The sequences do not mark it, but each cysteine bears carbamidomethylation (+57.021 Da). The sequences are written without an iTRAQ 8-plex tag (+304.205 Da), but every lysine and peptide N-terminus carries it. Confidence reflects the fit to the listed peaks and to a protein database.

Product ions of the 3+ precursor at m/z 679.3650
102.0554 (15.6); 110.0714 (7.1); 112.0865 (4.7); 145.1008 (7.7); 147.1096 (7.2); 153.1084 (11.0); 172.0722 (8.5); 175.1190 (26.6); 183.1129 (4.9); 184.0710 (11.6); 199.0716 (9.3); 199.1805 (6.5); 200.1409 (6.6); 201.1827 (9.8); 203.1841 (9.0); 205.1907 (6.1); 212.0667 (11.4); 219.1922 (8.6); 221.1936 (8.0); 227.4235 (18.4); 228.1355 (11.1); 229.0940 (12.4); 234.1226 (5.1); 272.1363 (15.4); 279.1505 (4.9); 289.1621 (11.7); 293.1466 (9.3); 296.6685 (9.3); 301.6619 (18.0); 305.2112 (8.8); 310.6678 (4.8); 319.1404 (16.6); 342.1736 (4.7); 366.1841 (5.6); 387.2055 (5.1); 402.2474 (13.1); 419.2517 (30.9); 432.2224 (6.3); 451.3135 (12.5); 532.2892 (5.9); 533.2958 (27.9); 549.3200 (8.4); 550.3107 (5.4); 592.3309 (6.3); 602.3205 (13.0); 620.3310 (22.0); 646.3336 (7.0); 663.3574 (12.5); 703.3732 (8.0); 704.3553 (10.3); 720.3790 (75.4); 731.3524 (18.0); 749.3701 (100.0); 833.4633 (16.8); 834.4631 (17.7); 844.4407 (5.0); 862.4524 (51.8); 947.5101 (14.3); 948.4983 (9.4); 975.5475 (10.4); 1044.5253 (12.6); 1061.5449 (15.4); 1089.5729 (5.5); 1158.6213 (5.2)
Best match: NNSELLNNLGNFINR
Confidence in the match: 0.99
Other candidates: none found
Explained intensity: 71%; Species: Capra hircus; Order taken from the database: none
Interpreted peaks: y(1) at 175.1190, y(2) at 289.1621, y(3) at 402.2474, y(4) at 549.3200, y(5) at 663.3574, y(6) at 720.3790, y(7) at 833.4633, y(8) at 947.5101, y(9) at 1061.5449, b(1) at 419.2517, b(2) at 533.2958, b(3) at 620.3310, b(4) at 749.3701, b(5) at 862.4524, b(6) at 975.5475, b(7) at 1089.5729, y(2)-NH3 at 272.1363, y(4)-NH3 at 532.2892, y(5)-NH3 at 646.3336, y(9)-NH3 at 1044.5253, b(3)-H2O at 602.3205, b(4)-H2O at 731.3524, b(5)-H2O at 844.4407, a(3) at 592.3309, a(5) at 834.4631, GN internal at 172.0722, LN-CO internal at 200.1409, LN internal at 228.1355, NN internal at 229.0940, GNF internal at 319.1404, LGNF internal at 432.2224, imm E at 102.0554, imm R-NH3 at 112.0865, tag ion at 305.2112

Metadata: The sample under study is from Capra hircus. Sample details: strain: Anhui white goat; material: ovary; itraq mix: prepubertal and pubertal ovaries. The peptides come from proteins digested with trypsin. The experiment used Q Exactive HF as its mass spectrometer.